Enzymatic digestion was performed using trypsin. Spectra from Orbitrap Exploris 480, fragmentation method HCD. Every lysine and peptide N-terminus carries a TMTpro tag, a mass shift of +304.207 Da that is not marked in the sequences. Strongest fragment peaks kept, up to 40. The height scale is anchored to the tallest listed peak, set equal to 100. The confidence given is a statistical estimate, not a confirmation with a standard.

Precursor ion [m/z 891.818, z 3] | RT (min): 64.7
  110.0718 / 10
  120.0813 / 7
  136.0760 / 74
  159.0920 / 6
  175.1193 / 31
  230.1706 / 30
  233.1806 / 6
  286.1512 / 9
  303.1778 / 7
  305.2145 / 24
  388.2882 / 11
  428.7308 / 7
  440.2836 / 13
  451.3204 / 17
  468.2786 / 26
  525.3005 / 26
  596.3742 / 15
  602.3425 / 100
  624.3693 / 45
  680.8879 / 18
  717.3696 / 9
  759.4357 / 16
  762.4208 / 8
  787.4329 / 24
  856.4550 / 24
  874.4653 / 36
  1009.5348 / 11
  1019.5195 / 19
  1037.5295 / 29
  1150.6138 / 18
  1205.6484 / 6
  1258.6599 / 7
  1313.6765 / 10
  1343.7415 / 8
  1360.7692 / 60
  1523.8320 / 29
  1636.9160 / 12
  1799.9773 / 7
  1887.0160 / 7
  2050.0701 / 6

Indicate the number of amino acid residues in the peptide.
Residue count: 16.

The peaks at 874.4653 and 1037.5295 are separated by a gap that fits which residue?
The step is 163.0642; tyrosine (Y) has residue mass 163.0633 and matches it.

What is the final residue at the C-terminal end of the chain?
The residue is arginine (R).

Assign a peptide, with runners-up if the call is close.
YGVYSYIYPNKDWIQR (confidence 0.99)

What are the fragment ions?
136.0760: Imm-Y
159.0920: Imm-W
175.1193: y1
286.1512: y2-NH3
303.1778: y2
305.2145: intact tag
440.2836: a1
468.2786: b1
525.3005: b2
596.3742: a3
602.3425: y4
624.3693: b3
680.8879: y8++
717.3696: y5
759.4357: a4
762.4208: y9++
787.4329: b4
856.4550: b5-H2O
874.4653: b5
1009.5348: a6
1019.5195: b6-H2O
1037.5295: b6
1150.6138: b7
1313.6765: b8
1343.7415: y8-NH3
1360.7692: y8
1523.8320: y9
1636.9160: y10
1799.9773: y11
1887.0160: y12
2050.0701: y13

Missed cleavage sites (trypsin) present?
Yes; the enzyme missed 1, after K11.